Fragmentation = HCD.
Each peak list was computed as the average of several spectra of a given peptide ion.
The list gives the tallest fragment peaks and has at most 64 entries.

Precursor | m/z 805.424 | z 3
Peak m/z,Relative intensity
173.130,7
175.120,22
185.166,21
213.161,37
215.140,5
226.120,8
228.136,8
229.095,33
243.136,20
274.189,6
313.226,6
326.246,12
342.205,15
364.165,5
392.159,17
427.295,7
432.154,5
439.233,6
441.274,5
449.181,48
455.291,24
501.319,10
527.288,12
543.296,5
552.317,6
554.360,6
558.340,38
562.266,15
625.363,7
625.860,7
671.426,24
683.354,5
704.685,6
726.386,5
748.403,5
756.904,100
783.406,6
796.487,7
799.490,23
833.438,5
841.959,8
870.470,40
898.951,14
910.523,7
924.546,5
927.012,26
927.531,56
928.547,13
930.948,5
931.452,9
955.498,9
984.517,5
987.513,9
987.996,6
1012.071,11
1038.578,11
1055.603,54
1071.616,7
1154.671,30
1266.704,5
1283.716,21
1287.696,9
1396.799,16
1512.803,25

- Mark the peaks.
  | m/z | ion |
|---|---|
| 175.12 | y1 +R |
| 796.49 | y7 |
| 924.55 | y8 +Q |
| 1071.62 | y9 +F |
| 1287.70 | y11 +SE |
| 1512.80 | y13 +PQ |
| 756.90 | y13++ |
| 841.96 | y15++ +GI |
| 870.47 | y16++ +G |
| 927.01 | y17++ +L |
| 1012.07 | y19++ +GI |
| 229.10 | b2 +(carb)-NA |
| 392.16 | b3 +Y |
| 449.18 | b4 +G |
| 562.27 | b5 +I |
| 833.44 | y15-NH3++ |
| 432.15 | b4-NH3 |
| 364.17 | a3 |
| 215.14 | internal TI |
| 226.12 | internal PQ |
| 228.14 | internal LGG |
| 313.23 | internal IAK |

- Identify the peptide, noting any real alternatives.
  (carb)-NAYGILGGIPQSEFQHATIAKR 0.99